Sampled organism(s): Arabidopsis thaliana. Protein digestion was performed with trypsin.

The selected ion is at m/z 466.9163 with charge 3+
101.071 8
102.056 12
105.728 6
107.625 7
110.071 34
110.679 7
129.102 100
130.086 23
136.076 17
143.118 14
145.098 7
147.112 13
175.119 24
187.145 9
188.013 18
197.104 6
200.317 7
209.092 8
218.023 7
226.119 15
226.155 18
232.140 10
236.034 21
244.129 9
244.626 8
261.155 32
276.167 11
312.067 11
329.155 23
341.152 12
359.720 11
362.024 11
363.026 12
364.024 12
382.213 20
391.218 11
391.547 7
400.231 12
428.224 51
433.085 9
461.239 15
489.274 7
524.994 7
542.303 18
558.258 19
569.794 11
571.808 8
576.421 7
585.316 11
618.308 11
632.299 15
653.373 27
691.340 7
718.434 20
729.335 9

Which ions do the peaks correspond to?
147.112 [y1 +K] | 261.155 [y2 +N] | 618.308 [y5 +ELD] | 329.155 [b3 +GRD] | 428.224 [b4 +V] | 653.373 [b6 +PK] | 391.218 [b7++ +Q] | 569.794 [b10++ +ELD] | 129.102 [y1-H2O] | 130.086 [y1-NH3] | 244.129 [y2-NH3] | 729.335 [y6-NH3] | 197.104 [b2-NH3] | 382.213 [b7-H2O++] | 400.231 [a4] | 461.239 [precursor-NH3+++] | 101.071 [imm(Q)] | 102.056 [imm(E)]

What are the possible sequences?
GRDVPKQELDNK
Conf.: 99%
Could also be: nothing close

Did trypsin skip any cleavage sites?
2 missed: after R2 and K6.